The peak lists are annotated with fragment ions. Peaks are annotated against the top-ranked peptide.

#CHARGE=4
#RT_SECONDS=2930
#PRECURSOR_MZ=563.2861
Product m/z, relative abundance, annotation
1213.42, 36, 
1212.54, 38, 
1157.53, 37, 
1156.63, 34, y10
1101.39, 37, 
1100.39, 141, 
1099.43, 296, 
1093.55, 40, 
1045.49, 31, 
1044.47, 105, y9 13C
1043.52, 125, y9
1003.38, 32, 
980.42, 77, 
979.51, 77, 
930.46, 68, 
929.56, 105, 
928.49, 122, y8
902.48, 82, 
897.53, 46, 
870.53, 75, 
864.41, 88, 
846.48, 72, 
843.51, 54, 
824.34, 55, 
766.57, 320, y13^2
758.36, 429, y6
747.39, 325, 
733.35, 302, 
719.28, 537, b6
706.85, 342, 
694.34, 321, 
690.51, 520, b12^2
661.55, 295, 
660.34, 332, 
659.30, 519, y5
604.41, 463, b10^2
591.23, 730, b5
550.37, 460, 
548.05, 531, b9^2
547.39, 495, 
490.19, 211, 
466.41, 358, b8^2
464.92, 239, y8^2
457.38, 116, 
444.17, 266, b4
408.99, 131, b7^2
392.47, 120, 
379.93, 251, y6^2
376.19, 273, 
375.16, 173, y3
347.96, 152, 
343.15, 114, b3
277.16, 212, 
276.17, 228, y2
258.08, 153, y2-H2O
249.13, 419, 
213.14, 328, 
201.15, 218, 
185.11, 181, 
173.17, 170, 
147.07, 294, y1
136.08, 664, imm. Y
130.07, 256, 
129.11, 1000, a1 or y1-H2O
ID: RDATFKPDYLDGLVM[Oxidation]HVEK
Certainty: high
Monoisotopic mass: 2249.1151 Da | Mass error: +0.1 ppm | Matched intensity: 54% | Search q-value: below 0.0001 | Residues whose order the peaks leave open: R1-A3, M15-H16

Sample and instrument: The enzyme used for digestion was trypsin. Acquired on Orbitrap Fusion with HCD. Fragments were measured at unit resolution, so match them within 0.5 m/z.